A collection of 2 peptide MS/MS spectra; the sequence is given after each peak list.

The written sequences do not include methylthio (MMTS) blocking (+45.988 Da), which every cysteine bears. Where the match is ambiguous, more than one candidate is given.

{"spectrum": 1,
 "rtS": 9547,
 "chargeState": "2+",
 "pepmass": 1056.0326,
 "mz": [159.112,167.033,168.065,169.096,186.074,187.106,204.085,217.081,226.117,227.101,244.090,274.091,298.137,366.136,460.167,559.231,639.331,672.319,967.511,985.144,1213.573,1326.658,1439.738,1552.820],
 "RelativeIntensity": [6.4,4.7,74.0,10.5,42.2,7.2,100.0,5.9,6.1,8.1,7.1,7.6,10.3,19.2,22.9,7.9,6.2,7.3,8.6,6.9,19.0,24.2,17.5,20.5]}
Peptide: TDQDVLIIMDTNIYSELK, good
Formula: C92H151N21O33S
Calculated mass: 2110.0504 Da
Error: +0.1 ppm
Matched intensity: 31%
Bond coverage: 8 of 17
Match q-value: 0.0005
From protein: Isoleucine--tRNA ligase, cytoplasmic (ILS1, P09436)
Identified fragments: 217.081 -> b2 | 460.167 -> b4 | 559.231 -> b5 | 639.331 -> y5 | 672.319 -> b6 | 967.511 -> y8 | 1213.573 -> y10 | 1326.658 -> y11 | 1439.738 -> y12 | 1552.820 -> y13

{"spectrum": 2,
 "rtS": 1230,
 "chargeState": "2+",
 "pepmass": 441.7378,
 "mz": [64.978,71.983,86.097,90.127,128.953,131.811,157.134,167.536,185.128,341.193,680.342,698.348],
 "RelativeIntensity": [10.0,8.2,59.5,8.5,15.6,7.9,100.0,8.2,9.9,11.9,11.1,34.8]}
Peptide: AIEEVHGK, good
Formula: C38H63N11O13
Calculated mass: 881.4607 Da
Error: +0.4 ppm
Matched intensity: 80%
Bond coverage: 2 of 7
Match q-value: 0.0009
From protein: Serine/arginine (SR)-type shuttling mRNA binding protein NPL3 (NPL3, Q01560)
Identified fragments: 86.097 -> imm(L/I) | 157.134 -> a2 | 185.128 -> b2 | 341.193 -> y3 | 680.342 -> y6-H2O | 698.348 -> y6

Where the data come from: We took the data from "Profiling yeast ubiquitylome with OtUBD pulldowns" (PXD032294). Sampled organism(s): Saccharomyces cerevisiae. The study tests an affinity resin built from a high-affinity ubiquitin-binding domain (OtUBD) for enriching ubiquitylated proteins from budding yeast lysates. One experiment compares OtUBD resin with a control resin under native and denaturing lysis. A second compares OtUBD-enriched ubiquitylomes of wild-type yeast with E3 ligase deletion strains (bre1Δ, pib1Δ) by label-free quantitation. Digestion was done with trypsin. What were the spectra measured on? Q Exactive.